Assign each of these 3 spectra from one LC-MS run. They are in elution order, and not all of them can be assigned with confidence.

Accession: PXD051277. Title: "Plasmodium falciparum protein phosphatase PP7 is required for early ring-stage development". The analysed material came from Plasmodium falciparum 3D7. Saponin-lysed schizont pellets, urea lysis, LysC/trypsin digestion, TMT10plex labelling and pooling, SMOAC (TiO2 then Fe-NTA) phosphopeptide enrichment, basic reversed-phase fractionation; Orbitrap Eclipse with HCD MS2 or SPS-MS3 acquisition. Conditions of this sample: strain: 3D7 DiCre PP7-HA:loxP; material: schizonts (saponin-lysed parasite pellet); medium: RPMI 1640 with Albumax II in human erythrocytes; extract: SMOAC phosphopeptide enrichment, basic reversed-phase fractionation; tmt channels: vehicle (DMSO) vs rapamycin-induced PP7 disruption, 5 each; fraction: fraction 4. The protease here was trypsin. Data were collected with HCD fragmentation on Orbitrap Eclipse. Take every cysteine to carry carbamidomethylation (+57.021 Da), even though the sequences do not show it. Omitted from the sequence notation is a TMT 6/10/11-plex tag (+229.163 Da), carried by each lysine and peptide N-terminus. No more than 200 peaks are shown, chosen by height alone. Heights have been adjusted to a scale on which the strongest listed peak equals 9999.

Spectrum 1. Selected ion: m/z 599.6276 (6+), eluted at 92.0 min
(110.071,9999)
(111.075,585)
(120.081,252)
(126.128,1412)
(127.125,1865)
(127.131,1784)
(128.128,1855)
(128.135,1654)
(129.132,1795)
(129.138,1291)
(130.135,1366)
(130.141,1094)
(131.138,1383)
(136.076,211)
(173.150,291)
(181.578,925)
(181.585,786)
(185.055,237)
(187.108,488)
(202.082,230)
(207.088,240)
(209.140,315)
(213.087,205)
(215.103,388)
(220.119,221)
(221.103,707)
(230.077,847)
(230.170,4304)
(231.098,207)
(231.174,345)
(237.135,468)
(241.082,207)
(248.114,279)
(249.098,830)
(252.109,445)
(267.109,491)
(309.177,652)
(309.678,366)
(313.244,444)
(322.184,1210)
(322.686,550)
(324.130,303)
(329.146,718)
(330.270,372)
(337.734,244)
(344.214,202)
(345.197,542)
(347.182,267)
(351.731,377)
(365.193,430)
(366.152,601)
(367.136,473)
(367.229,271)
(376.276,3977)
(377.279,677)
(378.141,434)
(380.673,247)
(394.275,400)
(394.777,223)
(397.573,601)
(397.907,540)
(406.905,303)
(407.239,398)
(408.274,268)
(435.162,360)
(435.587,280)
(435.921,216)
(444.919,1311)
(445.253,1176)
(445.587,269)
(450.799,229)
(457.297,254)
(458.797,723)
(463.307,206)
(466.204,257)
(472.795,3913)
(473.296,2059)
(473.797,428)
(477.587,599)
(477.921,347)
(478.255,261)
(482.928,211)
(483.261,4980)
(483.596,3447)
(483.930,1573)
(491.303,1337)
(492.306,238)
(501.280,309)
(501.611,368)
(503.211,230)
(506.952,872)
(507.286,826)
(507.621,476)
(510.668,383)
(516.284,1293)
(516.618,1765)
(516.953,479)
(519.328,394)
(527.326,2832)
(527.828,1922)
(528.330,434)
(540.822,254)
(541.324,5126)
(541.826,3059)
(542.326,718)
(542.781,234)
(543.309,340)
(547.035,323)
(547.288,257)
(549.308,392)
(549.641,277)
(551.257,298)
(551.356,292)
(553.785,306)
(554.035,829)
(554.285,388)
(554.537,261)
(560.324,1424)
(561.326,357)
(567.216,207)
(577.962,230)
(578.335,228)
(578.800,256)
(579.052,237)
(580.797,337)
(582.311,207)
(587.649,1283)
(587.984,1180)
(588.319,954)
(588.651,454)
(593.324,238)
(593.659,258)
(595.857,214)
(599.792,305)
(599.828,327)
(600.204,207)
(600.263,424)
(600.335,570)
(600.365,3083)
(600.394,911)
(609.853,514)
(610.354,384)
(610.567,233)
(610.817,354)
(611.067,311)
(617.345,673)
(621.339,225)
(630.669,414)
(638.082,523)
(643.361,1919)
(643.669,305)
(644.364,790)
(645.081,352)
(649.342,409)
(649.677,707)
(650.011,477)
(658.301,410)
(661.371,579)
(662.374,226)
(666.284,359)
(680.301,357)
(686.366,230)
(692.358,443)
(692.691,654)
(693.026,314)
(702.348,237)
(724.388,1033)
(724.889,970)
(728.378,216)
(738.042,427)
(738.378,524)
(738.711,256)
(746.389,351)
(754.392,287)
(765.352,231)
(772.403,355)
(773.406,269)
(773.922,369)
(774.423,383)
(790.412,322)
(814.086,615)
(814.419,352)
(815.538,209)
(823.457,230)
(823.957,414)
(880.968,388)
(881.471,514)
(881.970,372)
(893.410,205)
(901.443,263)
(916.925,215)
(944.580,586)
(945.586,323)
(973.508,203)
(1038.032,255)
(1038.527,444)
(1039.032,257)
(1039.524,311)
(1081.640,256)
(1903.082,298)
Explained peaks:
376.28	y1+ +K
491.30	y2+ +D
658.30	y3+ +S(+79.97)
345.20	b1+ +D
351.73	b2++ +K
815.54	b3+ +I
408.27	b3++
944.58	b4+ +E
472.80	b4++
1081.64	b5+ +H
541.32	b5++
609.85	b6++ +H
406.91	b6+++
444.92	b7+++ +N
724.39	b8++ +D
483.26	b8+++
773.92	b9++ +V
516.28	b9+++
823.46	b10++ +V
549.31	b10+++
880.97	b11++ +D
587.65	b11+++
973.51	b13++ +QG
649.34	b13+++
1038.03	b14++ +E
692.36	b14+++
738.04	b15+++ +H
560.32	y3-H3PO4+
661.37	y4-H3PO4+
790.41	y5-H3PO4+
187.11	int(DV-CO)
202.08	int(ND-CO)
209.14	int(HV-CO)
213.09	int(ET-H2O)
215.10	int(DV)
230.08	int(ND)
231.10	int(ET)
237.14	int(HV)
249.10	int(EH-H2O)
252.11	int(HN)
267.11	int(EH)
324.13	int(GEH)
329.15	int(NDV)
365.19	int(HVQ)
367.14	int(HND)
466.20	int(HNDV)
600.39	int(KIE)
110.07	imm H
230.17	tag ion
126.13	reporter ion
127.13	reporter ion
127.13	reporter ion
128.13	reporter ion
128.14	reporter ion
129.13	reporter ion
129.14	reporter ion
130.14	reporter ion
130.14	reporter ion
131.14	reporter ion
111.08	imm H M+1
231.17	tag ion M+1
377.28	y1+ M+1
407.24	b6+++ M+1
445.25	b7+++ M+1
445.59	b7+++ M+2
473.30	b4++ M+1
473.80	b4++ M+2
483.60	b8+++ M+1
483.93	b8+++ M+2
492.31	y2+ M+1
516.62	b9+++ M+1
516.95	b9+++ M+2
541.83	b5++ M+1
542.33	b5++ M+2
549.64	b10+++ M+1
561.33	y3-H3PO4+ M+1
587.98	b11+++ M+1
588.32	b11+++ M+2
588.65	b11+++ M+3
610.35	b6++ M+1
649.68	b13+++ M+1
650.01	b13+++ M+2
662.37	y4-H3PO4+ M+1
692.69	b14+++ M+1
693.03	b14+++ M+2
724.89	b8++ M+1
738.38	b15+++ M+1
738.71	b15+++ M+2
774.42	b9++ M+1
823.96	b10++ M+1
881.47	b11++ M+1
881.97	b11++ M+2
945.59	b4+ M+1
1038.53	b14++ M+1
1039.03	b14++ M+2
Likeliest peptide: DKIEHHNDVVDQGEHVQHEETS(+79.97)DK
How sure: 0.98
Close rivals: none
Bond coverage: 17 of 23 | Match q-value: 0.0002

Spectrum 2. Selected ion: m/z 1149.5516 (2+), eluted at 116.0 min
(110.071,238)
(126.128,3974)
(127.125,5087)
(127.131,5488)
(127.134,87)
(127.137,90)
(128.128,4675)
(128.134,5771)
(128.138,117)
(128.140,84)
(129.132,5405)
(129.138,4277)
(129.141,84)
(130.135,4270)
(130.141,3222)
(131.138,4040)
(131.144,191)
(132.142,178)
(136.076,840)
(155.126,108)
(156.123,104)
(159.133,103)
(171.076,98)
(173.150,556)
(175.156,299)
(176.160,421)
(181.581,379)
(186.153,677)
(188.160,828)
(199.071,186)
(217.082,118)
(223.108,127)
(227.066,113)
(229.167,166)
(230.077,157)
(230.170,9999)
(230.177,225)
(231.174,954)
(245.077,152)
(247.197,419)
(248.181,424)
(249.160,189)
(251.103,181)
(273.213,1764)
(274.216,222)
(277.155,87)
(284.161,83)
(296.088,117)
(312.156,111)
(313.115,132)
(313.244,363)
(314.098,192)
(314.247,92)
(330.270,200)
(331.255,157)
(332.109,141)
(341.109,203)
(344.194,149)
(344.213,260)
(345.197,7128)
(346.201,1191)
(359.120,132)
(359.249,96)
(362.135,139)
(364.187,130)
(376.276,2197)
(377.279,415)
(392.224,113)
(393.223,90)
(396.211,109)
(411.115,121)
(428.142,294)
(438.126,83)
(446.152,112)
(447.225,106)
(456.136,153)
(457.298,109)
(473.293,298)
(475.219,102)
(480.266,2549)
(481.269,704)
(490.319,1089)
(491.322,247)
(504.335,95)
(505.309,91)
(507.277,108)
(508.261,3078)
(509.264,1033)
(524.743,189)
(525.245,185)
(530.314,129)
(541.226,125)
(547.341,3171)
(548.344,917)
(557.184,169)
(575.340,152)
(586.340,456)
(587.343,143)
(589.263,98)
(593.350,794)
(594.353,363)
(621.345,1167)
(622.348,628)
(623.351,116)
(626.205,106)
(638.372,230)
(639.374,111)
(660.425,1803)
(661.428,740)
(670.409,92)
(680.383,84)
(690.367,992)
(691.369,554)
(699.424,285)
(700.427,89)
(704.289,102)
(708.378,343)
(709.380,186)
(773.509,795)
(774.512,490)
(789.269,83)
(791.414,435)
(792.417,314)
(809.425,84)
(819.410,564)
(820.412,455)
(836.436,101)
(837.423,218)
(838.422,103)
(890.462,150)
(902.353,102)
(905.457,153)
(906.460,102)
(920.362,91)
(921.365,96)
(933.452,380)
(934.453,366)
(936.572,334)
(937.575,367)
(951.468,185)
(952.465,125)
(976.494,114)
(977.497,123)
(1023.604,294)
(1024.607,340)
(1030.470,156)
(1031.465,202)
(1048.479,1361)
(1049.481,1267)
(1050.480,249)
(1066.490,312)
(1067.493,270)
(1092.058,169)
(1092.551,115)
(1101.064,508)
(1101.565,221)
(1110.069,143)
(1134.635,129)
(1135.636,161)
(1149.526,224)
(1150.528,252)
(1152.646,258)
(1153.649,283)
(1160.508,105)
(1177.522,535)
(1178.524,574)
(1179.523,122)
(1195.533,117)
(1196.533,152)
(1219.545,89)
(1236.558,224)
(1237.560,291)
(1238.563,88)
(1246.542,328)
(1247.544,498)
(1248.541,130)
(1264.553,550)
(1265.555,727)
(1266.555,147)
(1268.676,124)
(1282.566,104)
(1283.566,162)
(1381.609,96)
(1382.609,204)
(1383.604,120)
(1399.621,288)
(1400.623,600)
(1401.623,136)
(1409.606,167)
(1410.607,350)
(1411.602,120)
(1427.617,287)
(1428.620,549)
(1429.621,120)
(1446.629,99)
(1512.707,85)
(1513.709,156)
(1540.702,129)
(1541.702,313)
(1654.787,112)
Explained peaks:
376.28	y1+ +K
490.32	y2+ +N
547.34	y3+ +G
660.43	y4+ +L
773.51	y5+ +L
936.57	y6+ +Y
1023.60	y7+ +S
1152.65	y8+ +E
345.20	b1+ +D
508.26	b2+ +Y
621.35	b3+ +L
359.25	y1-NH3+
473.29	y2-NH3+
530.31	y3-NH3+
1134.64	y8-H2O+
690.37	b4-H3PO4+
819.41	b5-H3PO4+
933.45	b6-H3PO4+
1048.48	b7-H3PO4+
1177.52	b8-H3PO4+
1264.55	b9-H3PO4+
1427.62	b10-H3PO4+
1540.70	b11-H3PO4+
480.27	a2+
593.35	a3+
199.07	int(ES-H2O)
217.08	int(ES)
223.11	int(SY-CO)
227.07	int(DE-H2O)
230.08	int(ND)
245.08	int(DE)
249.16	int(YL-CO)
251.10	int(SY)
277.16	int(YL)
314.10	int(DES-H2O)
332.11	int(DES)
341.11	int(END-H2O)
359.12	int(END)
364.19	int(SYL)
446.15	int(NDES)
136.08	imm Y
230.17	tag ion
126.13	reporter ion
127.13	reporter ion
127.13	reporter ion
127.13	reporter ion
127.14	reporter ion
128.13	reporter ion
128.13	reporter ion
128.14	reporter ion
128.14	reporter ion
129.13	reporter ion
129.14	reporter ion
129.14	reporter ion
130.14	reporter ion
130.14	reporter ion
131.14	reporter ion
131.14	reporter ion
132.14	reporter ion M+1
231.17	tag ion M+1
346.20	b1+ M+1
377.28	y1+ M+1
481.27	a2+ M+1
491.32	y2+ M+1
509.26	b2+ M+1
548.34	y3+ M+1
594.35	a3+ M+1
622.35	b3+ M+1
623.35	b3+ M+2
661.43	y4+ M+1
691.37	b4-H3PO4+ M+1
774.51	y5+ M+1
820.41	b5-H3PO4+ M+1
934.45	b6-H3PO4+ M+1
937.58	y6+ M+1
1024.61	y7+ M+1
1049.48	b7-H3PO4+ M+1
1050.48	b7-H3PO4+ M+2
1135.64	y8-H2O+ M+1
1153.65	y8+ M+1
1178.52	b8-H3PO4+ M+1
1179.52	b8-H3PO4+ M+2
1265.56	b9-H3PO4+ M+1
1266.56	b9-H3PO4+ M+2
Likeliest peptide: DYLS(+79.97)ENDESYLLGNK
How sure: 0.98
Close rivals: none
Bond coverage: 11 of 14

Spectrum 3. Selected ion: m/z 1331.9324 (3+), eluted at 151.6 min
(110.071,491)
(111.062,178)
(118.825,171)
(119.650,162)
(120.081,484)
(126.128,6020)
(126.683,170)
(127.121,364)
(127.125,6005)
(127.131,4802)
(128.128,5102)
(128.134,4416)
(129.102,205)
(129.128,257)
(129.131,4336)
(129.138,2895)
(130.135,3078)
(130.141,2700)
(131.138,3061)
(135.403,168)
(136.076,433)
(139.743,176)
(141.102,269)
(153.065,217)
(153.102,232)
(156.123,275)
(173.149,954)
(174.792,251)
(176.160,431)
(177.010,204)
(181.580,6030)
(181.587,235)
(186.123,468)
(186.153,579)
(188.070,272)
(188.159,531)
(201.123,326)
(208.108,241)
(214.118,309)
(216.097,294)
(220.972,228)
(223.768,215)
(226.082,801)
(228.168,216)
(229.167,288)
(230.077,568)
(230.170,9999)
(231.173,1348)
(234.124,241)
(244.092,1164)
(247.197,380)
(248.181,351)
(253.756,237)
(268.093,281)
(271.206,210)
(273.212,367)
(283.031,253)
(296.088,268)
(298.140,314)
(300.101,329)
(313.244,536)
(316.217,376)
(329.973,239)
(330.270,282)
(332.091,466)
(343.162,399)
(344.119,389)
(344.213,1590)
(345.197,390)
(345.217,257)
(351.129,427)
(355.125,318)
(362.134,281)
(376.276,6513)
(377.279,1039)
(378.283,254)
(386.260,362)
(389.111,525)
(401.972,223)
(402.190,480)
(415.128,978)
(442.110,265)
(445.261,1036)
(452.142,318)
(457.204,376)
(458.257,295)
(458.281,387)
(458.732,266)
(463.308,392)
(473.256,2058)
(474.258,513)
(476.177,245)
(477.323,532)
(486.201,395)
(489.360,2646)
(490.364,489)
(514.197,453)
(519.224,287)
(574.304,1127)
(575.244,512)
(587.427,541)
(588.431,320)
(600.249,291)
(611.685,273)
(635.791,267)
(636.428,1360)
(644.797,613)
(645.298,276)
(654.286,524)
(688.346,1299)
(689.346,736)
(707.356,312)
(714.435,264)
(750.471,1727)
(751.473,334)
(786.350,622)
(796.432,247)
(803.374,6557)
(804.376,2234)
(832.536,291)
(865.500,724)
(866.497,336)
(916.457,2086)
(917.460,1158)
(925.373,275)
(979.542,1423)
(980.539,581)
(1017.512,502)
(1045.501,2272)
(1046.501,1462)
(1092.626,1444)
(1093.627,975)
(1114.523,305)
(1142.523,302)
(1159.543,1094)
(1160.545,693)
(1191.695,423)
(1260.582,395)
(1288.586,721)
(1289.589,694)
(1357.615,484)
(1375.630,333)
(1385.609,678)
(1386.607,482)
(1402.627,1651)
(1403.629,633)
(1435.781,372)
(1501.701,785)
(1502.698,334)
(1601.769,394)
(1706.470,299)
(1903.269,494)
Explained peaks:
376.28	y1+ +K
489.36	y2+ +I
636.43	y3+ +F
750.47	y4+ +N
865.50	y5+ +D
979.54	y6+ +N
1092.63	y7+ +L
1191.70	y8+ +V
344.21	b1+ +N
473.26	b2+ +E
574.30	b3+ +T
688.35	b4+ +N
803.37	b5+ +D
916.46	b6+ +L
1045.50	b7+ +E
1159.54	b8+ +N
1288.59	b9+ +E
1402.63	b10+ +N
1501.70	b11+ +V
786.35	b5-NH3+
1142.52	b8-NH3+
1385.61	b10-NH3+
316.22	a1+
445.26	a2+
1017.51	a7+
186.12	int(NV-CO)
201.12	int(VT)
214.12	int(NV)
216.10	int(TN)
226.08	int(EN-H2O)
230.08	int(ND)
244.09	int(EN)
343.16	int(NDL)
344.12	int(NDN)
457.20	int(NENV)
120.08	imm F
136.08	imm Y
230.17	tag ion
126.13	reporter ion
127.12	reporter ion
127.13	reporter ion
127.13	reporter ion
128.13	reporter ion
128.13	reporter ion
129.13	reporter ion
129.13	reporter ion
129.14	reporter ion
130.14	reporter ion
130.14	reporter ion
131.14	reporter ion
231.17	tag ion M+1
345.22	b1+ M+1
377.28	y1+ M+1
378.28	y1+ M+2
474.26	b2+ M+1
490.36	y2+ M+1
689.35	b4+ M+1
751.47	y4+ M+1
804.38	b5+ M+1
866.50	y5+ M+1
917.46	b6+ M+1
980.54	y6+ M+1
1046.50	b7+ M+1
1093.63	y7+ M+1
1160.55	b8+ M+1
1289.59	b9+ M+1
1386.61	b10-NH3+ M+1
1403.63	b10+ M+1
1502.70	b11+ M+1
Likeliest peptide: NETNDLENENVVTS(+79.97)M(+15.99)DVS(+79.97)YENVLNDNFIK
How sure: 0.25
Close rivals: NETNDLENENVVT(+79.97)SM(+15.99)DVS(+79.97)YENVLNDNFIK, probability 0.15; NETNDLENENVVTSM(+15.99)DVS(+79.97)Y(+79.97)ENVLNDNFIK, probability 0.15; NETNDLENENVVTS(+79.97)M(+15.99)DVSY(+79.97)ENVLNDNFIK, probability 0.15; another sequence or form, probability 0.30
Too few site-determining ions to place the modification firmly.